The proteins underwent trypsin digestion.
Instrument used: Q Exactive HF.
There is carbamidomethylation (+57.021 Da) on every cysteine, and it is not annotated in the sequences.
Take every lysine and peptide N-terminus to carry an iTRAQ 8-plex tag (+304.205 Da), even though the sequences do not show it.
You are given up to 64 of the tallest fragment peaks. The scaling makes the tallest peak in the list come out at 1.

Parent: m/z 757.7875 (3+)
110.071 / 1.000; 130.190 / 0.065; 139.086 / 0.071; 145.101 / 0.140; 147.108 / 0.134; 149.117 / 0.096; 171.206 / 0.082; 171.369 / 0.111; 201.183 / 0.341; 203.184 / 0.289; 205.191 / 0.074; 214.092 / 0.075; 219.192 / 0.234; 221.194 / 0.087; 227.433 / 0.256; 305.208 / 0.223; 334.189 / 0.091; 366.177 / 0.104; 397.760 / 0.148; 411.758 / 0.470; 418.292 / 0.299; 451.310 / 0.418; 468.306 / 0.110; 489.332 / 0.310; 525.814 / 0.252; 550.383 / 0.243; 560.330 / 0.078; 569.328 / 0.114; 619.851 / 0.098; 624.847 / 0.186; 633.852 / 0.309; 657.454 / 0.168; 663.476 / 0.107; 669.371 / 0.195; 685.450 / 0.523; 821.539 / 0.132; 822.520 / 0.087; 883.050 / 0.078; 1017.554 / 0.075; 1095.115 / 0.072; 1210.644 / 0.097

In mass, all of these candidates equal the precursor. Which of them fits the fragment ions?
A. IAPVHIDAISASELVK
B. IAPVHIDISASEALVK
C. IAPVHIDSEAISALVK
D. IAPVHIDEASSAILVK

Candidate C, IAPVHIDSEAISALVK. b and y ions matched in the spectrum: 10 for A, 10 for B, 14 for C and 11 for D.

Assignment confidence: 0.99
Marked peaks: {"110.071": "imm(H)", "366.177": "internal HID", "411.758": "b5++", "418.292": "b1", "451.310": "y1", "468.306": "b6++", "489.332": "b2", "525.814": "b7++", "550.383": "y2", "560.330": "b8-H2O++", "569.328": "b8++", "624.847": "b9-H2O++", "633.852": "b9++", "657.454": "a4", "663.476": "y3", "669.371": "b10++", "685.450": "b4", "821.539": "y5", "822.520": "b5"}